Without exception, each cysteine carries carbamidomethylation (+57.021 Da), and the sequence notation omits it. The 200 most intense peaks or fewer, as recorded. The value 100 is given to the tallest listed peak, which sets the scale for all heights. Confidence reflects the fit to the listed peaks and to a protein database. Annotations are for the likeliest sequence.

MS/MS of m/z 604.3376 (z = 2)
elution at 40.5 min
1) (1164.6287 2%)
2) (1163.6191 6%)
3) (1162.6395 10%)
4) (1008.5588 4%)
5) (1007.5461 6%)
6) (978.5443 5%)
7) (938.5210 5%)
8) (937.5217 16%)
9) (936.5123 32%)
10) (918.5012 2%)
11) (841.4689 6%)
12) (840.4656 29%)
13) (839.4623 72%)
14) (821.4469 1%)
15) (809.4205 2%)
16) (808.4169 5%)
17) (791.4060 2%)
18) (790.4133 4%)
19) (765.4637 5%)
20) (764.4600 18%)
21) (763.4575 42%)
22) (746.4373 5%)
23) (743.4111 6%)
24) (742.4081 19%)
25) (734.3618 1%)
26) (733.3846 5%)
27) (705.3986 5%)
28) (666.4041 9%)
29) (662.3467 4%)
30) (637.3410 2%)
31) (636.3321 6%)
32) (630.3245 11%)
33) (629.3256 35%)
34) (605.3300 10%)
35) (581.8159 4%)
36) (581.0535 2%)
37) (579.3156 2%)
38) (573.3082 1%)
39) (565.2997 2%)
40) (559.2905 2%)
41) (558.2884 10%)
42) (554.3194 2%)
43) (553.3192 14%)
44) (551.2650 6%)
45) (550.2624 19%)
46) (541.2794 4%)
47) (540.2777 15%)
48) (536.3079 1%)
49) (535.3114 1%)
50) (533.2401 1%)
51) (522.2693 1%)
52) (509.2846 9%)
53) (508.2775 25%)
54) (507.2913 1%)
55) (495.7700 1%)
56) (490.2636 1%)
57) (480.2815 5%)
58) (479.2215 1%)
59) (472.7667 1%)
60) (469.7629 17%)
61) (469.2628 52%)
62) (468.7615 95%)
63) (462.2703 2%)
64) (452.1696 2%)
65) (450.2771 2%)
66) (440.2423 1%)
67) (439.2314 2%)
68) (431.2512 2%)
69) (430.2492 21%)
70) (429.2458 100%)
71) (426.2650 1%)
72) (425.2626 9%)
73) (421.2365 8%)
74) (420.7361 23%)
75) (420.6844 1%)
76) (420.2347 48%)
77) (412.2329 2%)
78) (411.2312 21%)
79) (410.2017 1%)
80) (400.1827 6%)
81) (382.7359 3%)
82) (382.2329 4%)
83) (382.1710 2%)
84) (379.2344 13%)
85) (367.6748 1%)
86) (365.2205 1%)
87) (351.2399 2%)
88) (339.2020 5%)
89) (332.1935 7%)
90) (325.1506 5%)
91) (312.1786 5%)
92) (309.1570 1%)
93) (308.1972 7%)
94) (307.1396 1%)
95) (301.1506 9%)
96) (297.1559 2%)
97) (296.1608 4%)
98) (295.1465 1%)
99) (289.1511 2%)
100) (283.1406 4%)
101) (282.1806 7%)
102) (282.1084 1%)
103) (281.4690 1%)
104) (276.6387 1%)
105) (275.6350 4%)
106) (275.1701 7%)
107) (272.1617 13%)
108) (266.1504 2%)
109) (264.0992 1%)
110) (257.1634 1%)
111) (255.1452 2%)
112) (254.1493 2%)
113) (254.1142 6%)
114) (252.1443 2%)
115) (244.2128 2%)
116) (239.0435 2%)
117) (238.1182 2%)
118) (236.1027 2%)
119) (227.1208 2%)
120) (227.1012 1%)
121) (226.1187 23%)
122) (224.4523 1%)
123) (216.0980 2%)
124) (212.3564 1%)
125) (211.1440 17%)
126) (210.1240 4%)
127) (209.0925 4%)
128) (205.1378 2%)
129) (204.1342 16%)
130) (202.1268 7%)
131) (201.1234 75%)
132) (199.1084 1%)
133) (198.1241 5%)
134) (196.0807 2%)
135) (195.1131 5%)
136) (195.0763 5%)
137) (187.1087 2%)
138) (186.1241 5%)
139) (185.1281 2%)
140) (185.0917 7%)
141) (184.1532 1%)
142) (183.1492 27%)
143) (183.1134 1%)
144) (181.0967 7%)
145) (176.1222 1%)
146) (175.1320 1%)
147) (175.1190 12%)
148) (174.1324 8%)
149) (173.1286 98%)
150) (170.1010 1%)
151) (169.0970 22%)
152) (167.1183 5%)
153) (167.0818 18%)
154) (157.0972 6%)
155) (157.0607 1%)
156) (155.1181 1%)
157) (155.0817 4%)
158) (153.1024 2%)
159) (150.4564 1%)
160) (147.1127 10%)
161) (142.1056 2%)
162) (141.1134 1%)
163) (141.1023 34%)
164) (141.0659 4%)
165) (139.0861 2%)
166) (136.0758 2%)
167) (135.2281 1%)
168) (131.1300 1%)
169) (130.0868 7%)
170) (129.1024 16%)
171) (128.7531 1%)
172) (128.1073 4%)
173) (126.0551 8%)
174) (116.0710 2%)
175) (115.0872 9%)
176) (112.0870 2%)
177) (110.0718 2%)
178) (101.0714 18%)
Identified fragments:
* 147.1127 = y1 +K
* 204.1342 = y2 +G
* 275.1701 = y3 +A
* 332.1935 = y4 +G
* 429.2458 = y5 +P
* 558.2884 = y6 +E
* 629.3256 = y7 +A
* 742.4081 = y8 +L
* 839.4623 = y9 +P
* 420.2347 = y9 2+
* 936.5123 = y10 +P
* 468.7615 = y10 2+
* 1007.5461 = y11 +A
* 201.1234 = b2 +TV
* 272.1617 = b3 +A
* 129.1024 = y1-H2O
* 130.0868 = y1-NH3
* 186.1241 = y2-H2O
* 187.1087 = y2-NH3
* 257.1634 = y3-H2O
* 540.2777 = y6-H2O
* 821.4469 = y9-H2O
* 411.2312 = y9-H2O 2+
* 918.5012 = y10-H2O
* 495.7700 = y11-NH3 2+
* 183.1134 = b2-H2O
* 254.1493 = b3-H2O
* 173.1286 = a2
* 141.1023 = int. AP-CO
* 155.0817 = int. PG
* 167.1183 = int. PP-CO
* 169.0970 = int. AP
* 183.1492 = int. PL-CO
* 185.1281 = int. LA
* 195.1131 = int. PP
* 199.1084 = int. EP-CO
* 209.0925 = int. EP-H2O
* 211.1440 = int. PL
* 226.1187 = int. PGA
* 227.1012 = int. EP
* 266.1504 = int. APP
* 282.1806 = int. PLA
* 283.1406 = int. PGAG
* 308.1972 = int. PPL
* 365.2205 = int. VAPP
* 379.2344 = int. APPL
* 508.2775 = int. PPLAE
* 565.2997 = int. PLAEPG
* 605.3300 = int. PPLAEP
* 142.1056 = int. AP-CO isotope
* 170.1010 = int. AP isotope
* 174.1324 = a2 isotope
* 184.1532 = int. PL-CO isotope
* 202.1268 = b2 isotope
* 205.1378 = y2 isotope
* 227.1208 = int. PGA isotope
* 420.7361 = y9 2+ isotope
* 421.2365 = y9 2+ 2nd isotope
* 430.2492 = y5 isotope
* 431.2512 = y5 2nd isotope
* 469.2628 = y10 2+ isotope
* 469.7629 = y10 2+ 2nd isotope
* 509.2846 = int. PPLAE isotope
* 541.2794 = y6-H2O isotope
* 559.2905 = y6 isotope
* 630.3245 = y7 isotope
* 743.4111 = y8 isotope
* 840.4656 = y9 isotope
* 841.4689 = y9 2nd isotope
* 937.5217 = y10 isotope
* 938.5210 = y10 2nd isotope
Possible sequences:
1) TVAPPLAEPGAGK, 99%
Monoisotopic mass: 1206.6608 Da | Intensity explained: 73% | Bond coverage: 11 of 12 | From protein: Dihydrolipoyllysine-residue succinyltransferase component of 2-oxoglutarate dehydrogenase complex, mitochondrial (DLST, P36957) | Order not shown by the fragments: T1-V2

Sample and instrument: The analysed material came from Homo sapiens. HEPES/NP-40 lysis, reduction, alkylation, in-solution trypsin digestion, C18 desalting, SCX fractionation, Fe-IMAC phosphopeptide enrichment; EASY-nLC C18 nano-LC on a Q Exactive, positive-mode DDA top-10 HCD, 110 min gradient. Conditions of this sample: material: primary macrophages; treatment: influenza A virus infection (H3N2 Udorn); time: 6 h; extract: phosphopeptide enrichment (iron affinity); method: Q Exactive positive DDA top10 HCD, 110 min gradient. Precursors were fragmented using HCD.